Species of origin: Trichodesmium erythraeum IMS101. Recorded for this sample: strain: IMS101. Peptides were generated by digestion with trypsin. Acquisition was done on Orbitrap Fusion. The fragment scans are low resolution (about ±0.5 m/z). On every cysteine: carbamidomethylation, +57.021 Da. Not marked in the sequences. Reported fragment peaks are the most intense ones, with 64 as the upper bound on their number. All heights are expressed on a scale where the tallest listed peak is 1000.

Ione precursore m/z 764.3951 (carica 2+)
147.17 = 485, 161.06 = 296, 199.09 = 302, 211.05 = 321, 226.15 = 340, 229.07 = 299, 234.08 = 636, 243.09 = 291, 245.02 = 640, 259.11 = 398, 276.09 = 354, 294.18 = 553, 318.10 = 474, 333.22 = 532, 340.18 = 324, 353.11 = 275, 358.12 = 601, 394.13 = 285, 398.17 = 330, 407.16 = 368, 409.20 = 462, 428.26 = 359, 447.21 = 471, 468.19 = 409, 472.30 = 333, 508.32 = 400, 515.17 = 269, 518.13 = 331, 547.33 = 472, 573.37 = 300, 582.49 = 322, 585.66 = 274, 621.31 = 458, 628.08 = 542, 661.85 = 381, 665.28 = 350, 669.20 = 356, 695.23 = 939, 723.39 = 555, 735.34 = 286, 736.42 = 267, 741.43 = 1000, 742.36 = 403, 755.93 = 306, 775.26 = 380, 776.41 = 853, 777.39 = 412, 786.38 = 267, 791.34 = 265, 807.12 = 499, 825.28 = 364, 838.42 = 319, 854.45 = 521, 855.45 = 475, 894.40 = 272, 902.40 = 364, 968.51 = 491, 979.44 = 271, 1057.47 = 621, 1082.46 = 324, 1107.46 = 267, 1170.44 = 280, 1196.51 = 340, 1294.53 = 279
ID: GMEELNIGHTIVSK, 99%
Cleavages seen: 10 of 13; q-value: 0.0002; Organism: Trichodesmium erythraeum; Neutral mass: 1526.776 Da
Assigned peaks:
y1	147.17
a2	161.06
y2	234.08
b3	318.10
y3	333.22
b4	447.21
y5	547.33
y7	741.43
y7 13C	742.36
y8	854.45
y9	968.51
b10	1082.46
b12	1294.53